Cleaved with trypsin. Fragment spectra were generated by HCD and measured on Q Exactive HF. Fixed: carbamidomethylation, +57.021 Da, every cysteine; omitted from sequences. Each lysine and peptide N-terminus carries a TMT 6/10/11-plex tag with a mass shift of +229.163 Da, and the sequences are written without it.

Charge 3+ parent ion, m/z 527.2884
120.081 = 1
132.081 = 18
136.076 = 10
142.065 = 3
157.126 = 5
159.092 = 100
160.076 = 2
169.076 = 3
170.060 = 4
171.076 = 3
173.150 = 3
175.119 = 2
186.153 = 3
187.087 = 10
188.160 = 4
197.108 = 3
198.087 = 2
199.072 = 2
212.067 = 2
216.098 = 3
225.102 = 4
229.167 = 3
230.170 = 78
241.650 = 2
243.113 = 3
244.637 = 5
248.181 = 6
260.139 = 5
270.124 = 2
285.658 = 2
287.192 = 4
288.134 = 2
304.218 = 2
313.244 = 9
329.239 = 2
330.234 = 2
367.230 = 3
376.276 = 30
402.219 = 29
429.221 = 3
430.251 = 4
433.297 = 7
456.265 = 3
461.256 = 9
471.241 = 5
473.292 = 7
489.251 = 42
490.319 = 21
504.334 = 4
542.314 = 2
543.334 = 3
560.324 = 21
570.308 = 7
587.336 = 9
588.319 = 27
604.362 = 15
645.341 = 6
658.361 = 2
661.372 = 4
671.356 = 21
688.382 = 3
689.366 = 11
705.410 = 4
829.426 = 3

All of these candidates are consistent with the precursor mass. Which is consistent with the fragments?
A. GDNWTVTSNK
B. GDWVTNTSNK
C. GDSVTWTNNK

Option C.

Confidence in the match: secure
Peaks accounted for:
159.092  imm W
230.170  intact tag
489.251  b3
376.276  y1
402.219  b2
588.319  b4
671.356  b5-H2O
490.319  y2
560.324  a4
604.362  y3
689.366  b5
461.256  a3
587.336  y3-NH3
570.308  b4-H2O
473.292  y2-NH3
260.139  int(TW-CO)
471.241  b3-H2O
287.192  b1
705.410  y4
661.372  a5
216.098  int(TN)
688.382  y4-NH3
288.134  int(TW)
270.124  int(TW-H2O)
198.087  int(TN-H2O)